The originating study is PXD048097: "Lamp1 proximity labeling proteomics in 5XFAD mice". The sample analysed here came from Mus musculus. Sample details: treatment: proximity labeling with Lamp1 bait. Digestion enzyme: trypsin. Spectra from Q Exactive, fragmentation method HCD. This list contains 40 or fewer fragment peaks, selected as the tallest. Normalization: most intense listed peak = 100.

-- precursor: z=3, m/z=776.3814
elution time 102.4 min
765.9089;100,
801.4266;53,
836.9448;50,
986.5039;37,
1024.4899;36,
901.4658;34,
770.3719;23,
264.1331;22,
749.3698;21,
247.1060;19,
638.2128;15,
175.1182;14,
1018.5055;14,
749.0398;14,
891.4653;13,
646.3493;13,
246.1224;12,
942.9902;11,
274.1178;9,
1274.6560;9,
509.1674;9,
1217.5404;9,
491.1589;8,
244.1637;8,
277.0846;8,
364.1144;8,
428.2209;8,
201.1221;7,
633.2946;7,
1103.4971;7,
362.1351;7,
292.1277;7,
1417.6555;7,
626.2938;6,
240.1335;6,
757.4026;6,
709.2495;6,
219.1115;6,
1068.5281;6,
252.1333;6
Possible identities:
1) QYSM[Oxidation]EAAPAAPFRPSQGFLSR (probable, 90%)
Modified residues: oxidation on M4
Elemental formula: C103H155N29O31S
Theoretical neutral mass: 2326.1165 Da
Bonds covered: 8 of 20
Taxon: Mus musculus
Observed mass: 2326.122 Da
Residues the ladder does not order: Q1-Y2, S3-M4, P8-A10, P11-R13, P14-S20
Peak identities:
175.1182: y1
891.4653: y8
646.3493: y11^2
765.9089: y14^2
801.4266: y15^2
836.9448: y16^2
901.4658: y17^2
1018.5055: y19^2
292.1277: b2
1274.6560: y11-NH3
757.4026: y14-NH3^2
986.5039: y19-CH4SO^2
274.1178: b2-H2O
362.1351: b3-NH3
509.1674: b4-NH3
638.2128: b5-NH3
709.2495: b6-NH3
1024.4899: b19-H2O^2
264.1331: a2
770.3719: prec-H2O^3
201.1221: LS internal
240.1335: AAP internal
277.0846: M[Oxidation]E internal
364.1144: SM[Oxidation]E internal